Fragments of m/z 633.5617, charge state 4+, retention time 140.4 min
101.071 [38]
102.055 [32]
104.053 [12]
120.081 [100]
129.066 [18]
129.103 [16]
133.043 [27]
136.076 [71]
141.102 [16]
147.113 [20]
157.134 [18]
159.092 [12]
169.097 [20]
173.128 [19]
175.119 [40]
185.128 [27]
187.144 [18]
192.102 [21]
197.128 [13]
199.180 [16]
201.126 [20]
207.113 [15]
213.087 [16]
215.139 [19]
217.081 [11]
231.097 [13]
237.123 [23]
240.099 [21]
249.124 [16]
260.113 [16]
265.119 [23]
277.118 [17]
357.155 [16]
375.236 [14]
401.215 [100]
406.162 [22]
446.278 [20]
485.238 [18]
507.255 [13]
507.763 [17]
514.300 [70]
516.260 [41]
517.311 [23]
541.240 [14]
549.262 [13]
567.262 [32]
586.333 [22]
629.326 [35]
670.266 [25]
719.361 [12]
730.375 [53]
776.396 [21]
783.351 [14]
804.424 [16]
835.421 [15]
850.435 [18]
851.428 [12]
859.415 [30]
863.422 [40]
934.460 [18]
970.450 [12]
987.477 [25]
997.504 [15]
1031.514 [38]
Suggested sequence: LASGEHIAAFC[Carbamidomethyl]LTEPASGSDAASIR
ID confidence: 0.99
Lower-ranked matches: none found
Chemical formula: C107H171N31O38S
Mass error: +2.2 ppm
Precursor neutral mass: 2530.218 Da
Ion assignments: 120.081 Imm-F | 516.260 y11²⁺ | 863.422 y9 | 175.119 y1 | 1031.514 y11 | 102.055 Imm-E | 133.043 Imm-C(cam) | 185.128 b2 | 517.311 y5 | 776.396 y8 | 850.435 b9 | 157.134 a2 | 934.460 y10 | 997.504 b10 | 375.236 y3 | 507.255 y11-H2O²⁺

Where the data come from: The sample material stems from Homo sapiens. The proteins were cleaved with trypsin. Fragmentation used: HCD.